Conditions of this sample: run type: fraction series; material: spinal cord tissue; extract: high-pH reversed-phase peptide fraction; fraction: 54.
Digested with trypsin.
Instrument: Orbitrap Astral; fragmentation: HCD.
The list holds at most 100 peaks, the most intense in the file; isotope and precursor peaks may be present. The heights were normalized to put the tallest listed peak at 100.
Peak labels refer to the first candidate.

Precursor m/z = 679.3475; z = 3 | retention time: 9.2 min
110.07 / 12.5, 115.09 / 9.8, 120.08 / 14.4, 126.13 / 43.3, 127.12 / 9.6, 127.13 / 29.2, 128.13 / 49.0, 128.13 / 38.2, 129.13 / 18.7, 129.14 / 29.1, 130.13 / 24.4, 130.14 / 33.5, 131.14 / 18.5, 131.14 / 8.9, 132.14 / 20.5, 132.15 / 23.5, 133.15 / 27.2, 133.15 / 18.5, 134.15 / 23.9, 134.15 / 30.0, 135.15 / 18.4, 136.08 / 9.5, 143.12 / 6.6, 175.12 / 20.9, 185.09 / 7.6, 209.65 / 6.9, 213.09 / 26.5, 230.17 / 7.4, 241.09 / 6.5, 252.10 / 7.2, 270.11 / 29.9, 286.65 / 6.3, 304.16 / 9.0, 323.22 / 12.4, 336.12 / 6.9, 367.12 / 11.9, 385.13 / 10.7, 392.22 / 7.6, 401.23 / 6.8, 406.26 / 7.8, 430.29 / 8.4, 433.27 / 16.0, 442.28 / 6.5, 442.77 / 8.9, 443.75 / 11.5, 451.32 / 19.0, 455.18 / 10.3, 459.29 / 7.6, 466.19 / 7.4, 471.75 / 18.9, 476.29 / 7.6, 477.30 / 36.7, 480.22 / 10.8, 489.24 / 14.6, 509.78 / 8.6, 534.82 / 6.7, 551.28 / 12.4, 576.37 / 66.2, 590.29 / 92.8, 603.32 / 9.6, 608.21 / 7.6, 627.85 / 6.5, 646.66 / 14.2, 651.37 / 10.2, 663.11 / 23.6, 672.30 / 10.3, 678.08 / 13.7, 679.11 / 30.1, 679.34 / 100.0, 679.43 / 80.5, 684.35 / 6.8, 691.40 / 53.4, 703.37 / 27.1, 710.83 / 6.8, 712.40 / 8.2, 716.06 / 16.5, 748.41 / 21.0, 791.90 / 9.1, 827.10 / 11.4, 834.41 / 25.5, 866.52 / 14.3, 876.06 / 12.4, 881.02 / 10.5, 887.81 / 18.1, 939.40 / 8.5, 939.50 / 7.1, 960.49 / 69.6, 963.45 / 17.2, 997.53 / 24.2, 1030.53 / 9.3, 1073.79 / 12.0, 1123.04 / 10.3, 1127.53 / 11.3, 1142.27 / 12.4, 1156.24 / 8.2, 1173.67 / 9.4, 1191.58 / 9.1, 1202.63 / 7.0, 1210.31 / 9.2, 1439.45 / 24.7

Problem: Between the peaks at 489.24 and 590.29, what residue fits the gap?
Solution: Measured gap 101.05 versus residue mass 101.05: a match to threonine (T).

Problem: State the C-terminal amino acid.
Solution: The residue is arginine (R).

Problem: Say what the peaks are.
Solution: y1 = 175.12, y2 = 304.16, y4 = 489.24, y5 = 590.29, y6 = 703.37, y7 = 834.41, y8 = 963.45, b1 = 406.26, b2 = 477.30, b3 = 576.37, b4 = 691.40, b5 = 748.41, b7 = 960.49, b2-H2O = 459.29, precursor³⁺ = 679.34, internal DGP = 270.11, internal DGPD = 385.13, tag reporter = 126.13, tag reporter = 127.12, tag reporter = 127.13, tag reporter = 128.13, tag reporter = 128.13, tag reporter = 129.13, tag reporter = 129.14, tag reporter = 130.13, tag reporter = 130.14, tag reporter = 131.14, tag reporter = 131.14, tag reporter = 132.14, tag reporter = 132.15, tag reporter = 133.15, tag reporter = 133.15, tag reporter = 134.15, tag reporter = 134.15, tag reporter = 135.15

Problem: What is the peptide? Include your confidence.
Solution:
1) [+304.2071]-TAVDGPDLEMLTGQER	0.99

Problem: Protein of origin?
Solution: Peptidyl-prolyl cis-trans isomerase FKBP8 (FKBP8, Q14318), residues 202 to 217.

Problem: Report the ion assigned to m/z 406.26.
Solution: That's b1 at m/z 406.26, in other words the first residue (T), charge 1+.

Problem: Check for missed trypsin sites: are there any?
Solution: No site was missed.